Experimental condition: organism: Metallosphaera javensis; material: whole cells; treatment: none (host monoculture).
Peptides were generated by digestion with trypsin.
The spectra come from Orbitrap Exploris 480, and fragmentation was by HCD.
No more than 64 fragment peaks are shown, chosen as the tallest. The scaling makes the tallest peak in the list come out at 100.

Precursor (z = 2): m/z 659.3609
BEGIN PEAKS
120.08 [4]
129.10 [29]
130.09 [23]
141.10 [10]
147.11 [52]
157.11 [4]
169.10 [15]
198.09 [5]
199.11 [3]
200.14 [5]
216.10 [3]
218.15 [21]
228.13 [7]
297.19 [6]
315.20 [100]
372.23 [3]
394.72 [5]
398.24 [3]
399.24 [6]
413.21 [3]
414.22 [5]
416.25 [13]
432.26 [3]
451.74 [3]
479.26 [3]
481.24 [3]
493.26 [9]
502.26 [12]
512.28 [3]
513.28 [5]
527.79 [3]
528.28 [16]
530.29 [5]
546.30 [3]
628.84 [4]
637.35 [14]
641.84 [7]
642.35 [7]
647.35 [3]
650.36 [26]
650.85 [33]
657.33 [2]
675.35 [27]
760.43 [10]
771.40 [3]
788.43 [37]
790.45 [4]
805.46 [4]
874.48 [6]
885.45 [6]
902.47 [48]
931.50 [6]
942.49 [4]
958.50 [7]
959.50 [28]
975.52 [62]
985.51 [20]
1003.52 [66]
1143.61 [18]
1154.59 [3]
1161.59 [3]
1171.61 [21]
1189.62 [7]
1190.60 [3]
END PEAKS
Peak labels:
mz,ion
120.08,immonium F
129.10,y1-H2O
130.09,y1-NH3
141.10,PA-CO internal
147.11,y1
169.10,PA internal
198.09,NT-H2O internal
199.11,TP internal
200.14,y2-H2O
216.10,NT internal
218.15,y2
228.13,LN internal
297.19,y3-H2O
315.20,y3
394.72,b6++
398.24,y4-H2O
416.25,y4
451.74,b7++
493.26,b8-H2O++
502.26,b8++
512.28,y5-H2O
528.28,b4
530.29,y5
650.36,prec-H2O++
650.85,prec-NH3++
657.33,b5-H2O
675.35,b5
760.43,a6
771.40,b6-NH3
788.43,b6
790.45,y7
874.48,a7
885.45,b7-NH3
902.47,b7
975.52,a8
985.51,b8-H2O
1003.52,b8
1143.61,y10-H2O
1154.59,b10-NH3
1171.61,b10
Ranked matches:
1. RLEEFLNTPAK (99%)
Mods: none
Explained intensity: 84%
Bond coverage: 7 of 10
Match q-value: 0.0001
Observed mass: 1316.707 Da